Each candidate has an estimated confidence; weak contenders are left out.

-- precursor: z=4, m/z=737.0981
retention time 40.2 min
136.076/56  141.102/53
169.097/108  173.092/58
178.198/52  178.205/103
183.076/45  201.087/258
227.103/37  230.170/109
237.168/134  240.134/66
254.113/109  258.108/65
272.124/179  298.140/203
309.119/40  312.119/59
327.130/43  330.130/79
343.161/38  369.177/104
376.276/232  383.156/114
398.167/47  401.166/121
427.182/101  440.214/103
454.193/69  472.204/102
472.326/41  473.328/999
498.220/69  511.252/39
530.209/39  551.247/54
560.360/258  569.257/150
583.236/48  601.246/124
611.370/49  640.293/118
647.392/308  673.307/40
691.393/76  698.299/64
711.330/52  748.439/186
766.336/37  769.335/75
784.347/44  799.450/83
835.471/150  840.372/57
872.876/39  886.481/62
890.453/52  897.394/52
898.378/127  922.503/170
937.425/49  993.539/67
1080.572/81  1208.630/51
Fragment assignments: y1 376.28, y2 473.33, y2^2+ 237.17, y3 560.36, y4 647.39, y5 748.44, y6 835.47, y7 922.50, y8 993.54, y9 1080.57, y11 1208.63, b2 201.09, b3 272.12, b4 401.17, b5 472.20, b6 601.25, b7 698.30, b8 769.34, b9 898.38, b2-H2O 183.08, b3-H2O 254.11, b4-H2O 383.16, b5-H2O 454.19, b6-H2O 583.24, a2 173.09, int(PA-CO) 141.10, int(PA) 169.10, int(EP) 227.10, int(PAA) 240.13, int(AEG) 258.11, int(AEP) 298.14, int(EAE-H2O) 312.12, int(EAE) 330.13, int(AAEA) 343.16, int(AEPA) 369.18, int(EAEP) 427.18, int(PSSPA) 440.21, int(PSSPAA) 511.25, int(PAEPSS) 569.26, intact tag 230.17
ID: EAAEAEPAEPSSPAAEAEGASASSTSSPK[+229.1629], 99%
PTMs: a TMT 6/10/11-plex tag on K29; Formula: C118[13C]4H194N31[15N]O52; Calculated monoisotopic mass: 2944.3624 Da; Precursor mass error: +0.3 ppm; Intensity explained: 80%; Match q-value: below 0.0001; From protein: Myristoylated alanine-rich C-kinase substrate (Marcks, P26645); Position in protein: 102-130; Taxon: Mus musculus

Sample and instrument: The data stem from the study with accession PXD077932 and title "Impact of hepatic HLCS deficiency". Sample from Mus musculus. The sample: run type: fraction series; material: liver; genotype: Hlcs floxed; time: 24 h fasted; tmt mix: eGFP-injected control and iCre-injected Hlcs liver knockout; fraction: 21. Digestion protease: trypsin. Measured on Orbitrap Fusion Lumos (HCD).